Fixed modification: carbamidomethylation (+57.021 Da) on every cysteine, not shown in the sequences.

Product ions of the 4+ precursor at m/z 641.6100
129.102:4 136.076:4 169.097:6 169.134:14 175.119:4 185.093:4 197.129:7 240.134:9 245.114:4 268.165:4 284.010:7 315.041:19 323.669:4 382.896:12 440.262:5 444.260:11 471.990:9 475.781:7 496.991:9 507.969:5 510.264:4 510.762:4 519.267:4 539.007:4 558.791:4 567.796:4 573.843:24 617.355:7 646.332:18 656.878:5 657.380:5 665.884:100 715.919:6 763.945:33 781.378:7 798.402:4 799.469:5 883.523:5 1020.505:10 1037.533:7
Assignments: {"175.119": "y1+ +R", "440.262": "y8++", "475.781": "y9++ +A", "573.843": "y11++ +PV", "382.896": "y11+++", "617.355": "y12++ +S", "665.884": "y13++ +P", "444.260": "y13+++", "763.945": "y15++ +PV", "799.469": "y16++ +A", "798.402": "b7+", "1037.533": "b10+ +PAA", "519.267": "b10++", "567.796": "b11++ +P", "656.878": "y13-H2O++", "781.378": "b7-NH3+", "1020.505": "b10-NH3+", "510.264": "b10-H2O++", "558.791": "b11-H2O++", "169.097": "int PA", "169.134": "int PV-CO", "185.093": "int PS", "197.129": "int PV", "240.134": "int PAA", "268.165": "int VPA", "510.762": "b10-H2O++ M+1", "657.380": "y13-H2O++ M+1"}
Possible sequences:
  QSEEKPVPAAPVPSPVAPAPVPSRR (good, 90%)
Chemical formula: C114H187N33O34
Monoisotopic mass: 2562.3918 Da
Error: +7.4 ppm
Matched intensity: 76%
From protein: Jupiter microtubule associated homolog 1 (JPT1, Q9UK76)
Species: Homo sapiens

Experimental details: The sample material stems from Homo sapiens. The method of fragmentation was HCD.